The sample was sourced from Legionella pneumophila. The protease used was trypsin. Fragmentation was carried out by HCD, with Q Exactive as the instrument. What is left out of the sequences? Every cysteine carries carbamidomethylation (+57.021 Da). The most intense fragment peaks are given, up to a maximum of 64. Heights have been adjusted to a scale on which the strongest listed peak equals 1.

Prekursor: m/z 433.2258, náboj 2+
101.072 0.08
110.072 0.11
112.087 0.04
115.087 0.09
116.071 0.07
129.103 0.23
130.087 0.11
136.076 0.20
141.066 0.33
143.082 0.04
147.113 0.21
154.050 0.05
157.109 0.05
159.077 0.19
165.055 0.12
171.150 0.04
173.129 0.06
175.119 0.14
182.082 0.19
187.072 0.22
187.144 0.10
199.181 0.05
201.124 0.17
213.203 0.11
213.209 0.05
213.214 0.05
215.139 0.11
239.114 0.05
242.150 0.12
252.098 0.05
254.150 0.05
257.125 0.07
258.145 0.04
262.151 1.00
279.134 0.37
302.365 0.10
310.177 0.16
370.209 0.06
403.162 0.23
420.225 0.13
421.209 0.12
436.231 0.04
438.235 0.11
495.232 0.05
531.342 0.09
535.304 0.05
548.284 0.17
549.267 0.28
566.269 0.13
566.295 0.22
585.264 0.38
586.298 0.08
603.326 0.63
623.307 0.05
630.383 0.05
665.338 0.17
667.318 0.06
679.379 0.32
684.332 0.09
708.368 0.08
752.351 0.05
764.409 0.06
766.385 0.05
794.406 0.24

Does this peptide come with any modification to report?
The answer is no.

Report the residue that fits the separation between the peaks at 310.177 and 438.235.
The gap amounts to 128.058; the matching residue is glutamine (Q) at residue mass 128.059.

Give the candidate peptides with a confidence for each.
* ADIQQYK (0.99)

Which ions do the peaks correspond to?
imm Q 101.072
y1-H2O 129.103
y1-NH3 130.087
imm Y 136.076
y1 147.113
a2 159.077
b2 187.072
y2 310.177
int IQQ 370.209
y3-H2O 420.225
y3-NH3 421.209
y3 438.235
y4-H2O 548.284
y4-NH3 549.267
y4 566.295
y5 679.379
y6 794.406

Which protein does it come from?
DUF945 domain-containing protein (JBK99_07375, A0A4V4P5E0), residues 54 to 60 (shared; other genes: 5).

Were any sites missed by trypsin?
The peptide contains none.

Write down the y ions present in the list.
y1, y2, y3, y4, y5 and y6.